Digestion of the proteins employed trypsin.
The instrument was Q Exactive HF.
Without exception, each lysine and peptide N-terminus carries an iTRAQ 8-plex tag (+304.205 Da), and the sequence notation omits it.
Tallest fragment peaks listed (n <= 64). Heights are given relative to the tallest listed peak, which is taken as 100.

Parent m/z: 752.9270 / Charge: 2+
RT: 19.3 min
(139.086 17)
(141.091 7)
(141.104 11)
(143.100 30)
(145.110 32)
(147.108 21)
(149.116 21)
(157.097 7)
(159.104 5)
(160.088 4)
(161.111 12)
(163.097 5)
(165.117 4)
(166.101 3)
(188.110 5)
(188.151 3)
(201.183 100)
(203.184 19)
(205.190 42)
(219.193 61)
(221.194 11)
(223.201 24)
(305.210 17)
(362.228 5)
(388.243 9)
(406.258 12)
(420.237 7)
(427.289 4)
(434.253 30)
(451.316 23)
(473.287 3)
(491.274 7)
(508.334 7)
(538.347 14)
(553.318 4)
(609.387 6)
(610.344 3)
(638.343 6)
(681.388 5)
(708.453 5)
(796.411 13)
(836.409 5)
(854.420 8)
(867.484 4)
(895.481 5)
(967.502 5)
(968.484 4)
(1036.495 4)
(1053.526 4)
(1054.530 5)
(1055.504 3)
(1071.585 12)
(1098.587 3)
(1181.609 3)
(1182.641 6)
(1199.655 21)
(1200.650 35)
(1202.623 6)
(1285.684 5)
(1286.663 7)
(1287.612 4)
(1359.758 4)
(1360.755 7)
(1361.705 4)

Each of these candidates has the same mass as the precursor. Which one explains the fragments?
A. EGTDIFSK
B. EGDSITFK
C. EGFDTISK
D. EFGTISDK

C fits best. b and y ions matched in the spectrum: 7 for A, 5 for B, 9 for C and 5 for D.

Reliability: 0.99
Identified fragments: y1 451.32, y2 538.35, y7 1071.59, b1 434.25, b2 491.27, b3 638.34, b5 854.42, b6 967.50, b7 1054.53, b5-H2O 836.41, a1 406.26, a3 610.34, whole tag 305.21
Likely interfering peptide: TFQDVTGK, 2+, precursor 752.43. Ions: y2 508.33, y3 609.39, b3 681.39, y4 708.45, b4 796.41, b5 895.48